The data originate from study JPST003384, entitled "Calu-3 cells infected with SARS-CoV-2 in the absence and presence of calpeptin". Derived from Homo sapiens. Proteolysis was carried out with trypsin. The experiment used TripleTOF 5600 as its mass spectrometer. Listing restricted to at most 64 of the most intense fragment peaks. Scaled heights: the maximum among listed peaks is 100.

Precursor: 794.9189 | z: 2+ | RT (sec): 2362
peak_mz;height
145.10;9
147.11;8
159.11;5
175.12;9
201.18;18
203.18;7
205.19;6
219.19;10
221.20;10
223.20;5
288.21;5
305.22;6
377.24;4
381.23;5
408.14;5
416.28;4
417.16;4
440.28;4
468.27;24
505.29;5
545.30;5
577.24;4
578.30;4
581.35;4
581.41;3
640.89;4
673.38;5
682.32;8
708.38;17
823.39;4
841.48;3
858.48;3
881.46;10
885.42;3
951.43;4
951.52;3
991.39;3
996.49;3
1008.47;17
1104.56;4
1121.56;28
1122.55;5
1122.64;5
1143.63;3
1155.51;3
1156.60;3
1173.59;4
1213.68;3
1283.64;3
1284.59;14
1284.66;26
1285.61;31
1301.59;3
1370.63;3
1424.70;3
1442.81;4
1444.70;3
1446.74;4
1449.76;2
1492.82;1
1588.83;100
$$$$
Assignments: {"175.12": "y1", "545.30": "y4", "708.38": "y5", "823.39": "y6", "1008.47": "y8", "1121.56": "y9", "468.27": "b1", "581.35": "b2", "881.46": "b5", "1173.59": "b7", "1283.64": "b8-H2O", "1284.59": "b8-NH3", "440.28": "a1", "1588.83": "p", "408.14": "internal DYE"}
Sequences that fit:
- (itraq8)-YLGQDYEQLR 99%
Modifications: an iTRAQ 8-plex tag on the N-terminus
Molecular formula: C64[13C]7H109N18[15N]O22
Precursor mass error: +2.1 ppm
Share of listed intensity explained: 48%
Protein match: Calpain-1 catalytic subunit (CAPN1, P07384)
Order taken from the database: G3-Q4, Q8-L9